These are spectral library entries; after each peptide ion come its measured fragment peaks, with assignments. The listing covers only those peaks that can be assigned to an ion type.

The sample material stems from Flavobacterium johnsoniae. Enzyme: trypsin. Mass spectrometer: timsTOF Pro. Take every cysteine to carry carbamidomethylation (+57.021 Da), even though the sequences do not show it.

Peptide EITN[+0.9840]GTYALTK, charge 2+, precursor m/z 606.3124
243.134; 5 b2
248.160; 6 y2
432.282; 19 y4
485.246; 5 y9++
595.348; 13 y5
597.796; 3 precursor-NH3++
696.393; 8 y6
735.400; 9 y7-H2O
753.415; 35 y7
780.337; 3 b7
833.361; 3 b8-H2O
850.429; 4 y8-H2O
868.441; 48 y8
951.473; 33 y9-H2O
969.488; 100 y9
Conf.: 99%